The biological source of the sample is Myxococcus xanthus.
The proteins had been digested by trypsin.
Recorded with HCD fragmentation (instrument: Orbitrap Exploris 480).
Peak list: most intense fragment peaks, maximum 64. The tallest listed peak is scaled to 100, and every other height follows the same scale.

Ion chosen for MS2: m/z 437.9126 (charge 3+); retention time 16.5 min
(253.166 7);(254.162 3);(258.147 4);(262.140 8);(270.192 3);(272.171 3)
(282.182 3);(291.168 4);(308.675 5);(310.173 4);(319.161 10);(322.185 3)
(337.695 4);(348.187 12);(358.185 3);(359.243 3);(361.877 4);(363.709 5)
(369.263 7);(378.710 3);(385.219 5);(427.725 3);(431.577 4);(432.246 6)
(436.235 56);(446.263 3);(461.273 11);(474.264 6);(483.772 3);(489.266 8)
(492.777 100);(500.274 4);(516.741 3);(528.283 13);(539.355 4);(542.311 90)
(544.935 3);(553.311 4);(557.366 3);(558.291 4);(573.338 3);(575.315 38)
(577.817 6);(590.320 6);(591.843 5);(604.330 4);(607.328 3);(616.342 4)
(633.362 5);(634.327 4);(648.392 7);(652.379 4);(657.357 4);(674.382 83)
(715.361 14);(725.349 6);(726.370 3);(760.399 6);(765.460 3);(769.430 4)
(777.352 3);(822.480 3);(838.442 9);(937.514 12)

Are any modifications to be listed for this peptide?
Nope.

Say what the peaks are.
y2 +DK	262.140
y3 +G	319.161
y4 +L	432.246
y5 +G	489.266
y7 +PE	715.361
y7++	358.185
y8++ +R	436.235
y9++ +I	492.777
y10++ +V	542.311
y10+++	361.877
y11++ +V	591.843
y8-NH3++	427.725
y9-H2O++	483.772
b3-H2O	310.173
RP internal	254.162
IR internal	270.192
VIR internal	369.263

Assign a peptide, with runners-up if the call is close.
EVVIRPEGLGDK
Chance of being right: 99%